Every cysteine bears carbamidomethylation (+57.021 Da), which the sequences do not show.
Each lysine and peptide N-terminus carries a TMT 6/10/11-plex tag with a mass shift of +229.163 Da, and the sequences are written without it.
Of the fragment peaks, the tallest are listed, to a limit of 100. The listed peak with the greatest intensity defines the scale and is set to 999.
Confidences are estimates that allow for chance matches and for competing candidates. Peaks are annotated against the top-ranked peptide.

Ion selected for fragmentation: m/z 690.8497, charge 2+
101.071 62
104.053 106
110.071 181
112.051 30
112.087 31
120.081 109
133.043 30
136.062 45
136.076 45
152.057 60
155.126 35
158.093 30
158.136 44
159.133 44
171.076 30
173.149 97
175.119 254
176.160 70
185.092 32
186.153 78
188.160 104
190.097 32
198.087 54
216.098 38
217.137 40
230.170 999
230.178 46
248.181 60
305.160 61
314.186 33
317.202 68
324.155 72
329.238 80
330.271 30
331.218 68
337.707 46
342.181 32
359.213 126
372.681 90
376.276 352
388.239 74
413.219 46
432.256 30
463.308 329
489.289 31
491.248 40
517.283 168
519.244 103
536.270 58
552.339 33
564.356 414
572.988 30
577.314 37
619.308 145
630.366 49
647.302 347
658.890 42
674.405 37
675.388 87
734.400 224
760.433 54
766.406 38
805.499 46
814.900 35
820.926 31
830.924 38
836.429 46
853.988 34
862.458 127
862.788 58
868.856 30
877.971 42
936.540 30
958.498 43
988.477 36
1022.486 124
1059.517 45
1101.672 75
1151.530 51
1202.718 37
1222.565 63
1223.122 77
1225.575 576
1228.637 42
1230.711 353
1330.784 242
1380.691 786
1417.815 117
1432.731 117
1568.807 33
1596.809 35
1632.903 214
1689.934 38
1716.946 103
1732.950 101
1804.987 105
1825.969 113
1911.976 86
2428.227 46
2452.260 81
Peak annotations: y1 175.12 | y6 734.40 | y7 862.46 | y8 1022.49 | b1 359.21 | b2 519.24 | b3 647.30 | b6 988.48 | b7 1059.52 | y1-NH3 158.09 | y2-NH3 305.16 | a1 331.22 | a2 491.25 | a3 619.31 | precursor 1380.69 | Imm-Q 101.07 | Imm-R-NH3 112.09 | Imm-F 120.08 | Imm-C(cam) 133.04 | whole tag 230.17
Top hit: ECQPPFAFR
How sure: 0.99
Chemical formula: C60[13C]4H94N15[15N]O16S | Backbone bonds with an ion: 6 of 8 | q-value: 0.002 | Source protein: Integrin beta-2 (ITGB2, P05107) | Species: Homo sapiens | Neutral mass: 1379.685 Da | Order not shown by the fragments: P4-F6

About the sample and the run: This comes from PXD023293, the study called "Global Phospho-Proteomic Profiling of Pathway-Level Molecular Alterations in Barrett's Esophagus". The sample originates from Homo sapiens. Proteolysis: trypsin. Spectra were acquired on Q Exactive HF-X. The peak lists were processed by MaxQuant, which moves fragments of known charge to their 1+ m/z.